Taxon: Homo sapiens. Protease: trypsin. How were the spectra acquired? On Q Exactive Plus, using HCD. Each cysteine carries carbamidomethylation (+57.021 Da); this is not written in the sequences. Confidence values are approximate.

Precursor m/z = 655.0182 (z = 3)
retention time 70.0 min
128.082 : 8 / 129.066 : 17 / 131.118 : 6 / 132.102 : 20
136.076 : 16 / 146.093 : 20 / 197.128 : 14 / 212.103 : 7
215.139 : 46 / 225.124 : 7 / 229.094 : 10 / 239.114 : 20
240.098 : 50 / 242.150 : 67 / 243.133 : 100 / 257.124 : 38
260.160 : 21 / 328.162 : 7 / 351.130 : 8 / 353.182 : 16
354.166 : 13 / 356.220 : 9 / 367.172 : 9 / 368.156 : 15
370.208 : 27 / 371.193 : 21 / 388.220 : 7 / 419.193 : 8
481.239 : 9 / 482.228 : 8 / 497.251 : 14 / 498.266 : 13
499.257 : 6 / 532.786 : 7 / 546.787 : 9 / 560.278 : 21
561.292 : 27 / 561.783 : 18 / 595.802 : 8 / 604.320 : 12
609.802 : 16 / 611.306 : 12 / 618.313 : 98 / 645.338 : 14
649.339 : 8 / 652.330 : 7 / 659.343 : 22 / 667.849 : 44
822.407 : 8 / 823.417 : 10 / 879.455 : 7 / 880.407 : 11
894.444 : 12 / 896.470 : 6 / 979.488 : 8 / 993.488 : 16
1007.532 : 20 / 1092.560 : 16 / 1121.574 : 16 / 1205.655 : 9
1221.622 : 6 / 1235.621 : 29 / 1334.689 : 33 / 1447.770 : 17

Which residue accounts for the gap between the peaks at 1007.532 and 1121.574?
The separation is 114.042, consistent with asparagine (N) at residue mass 114.043.

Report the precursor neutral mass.
Take the m/z, subtract 1.00728, multiply what remains by 3, and you get 1962.033 Da.

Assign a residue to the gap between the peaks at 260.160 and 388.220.
Here the gap is 128.060, a match for glutamine (Q) with its residue mass of 128.059.

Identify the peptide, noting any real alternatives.
#1 LELCAVHALNNVLQQQL: 99%

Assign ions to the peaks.
* 132.10 = y1
* 260.16 = y2
* 388.22 = y3
* 243.13 = b2
* 356.22 = b3
* 823.42 = b7
* 894.44 = b8
* 1007.53 = b9
* 1121.57 = b10
* 561.29 = b10++
* 1235.62 = b11
* 618.31 = b11++
* 1334.69 = b12
* 667.85 = b12++
* 1447.77 = b13
* 242.15 = y2-H2O
* 370.21 = y3-H2O
* 371.19 = y3-NH3
* 498.27 = y4-H2O
* 499.26 = y4-NH3
* 225.12 = b2-H2O
* 609.80 = b11-NH3++
* 215.14 = a2
* 649.34 = precursor-NH3+++
* 229.09 = int(NN)
* 257.12 = int(QQ)
* 328.16 = int(NNV)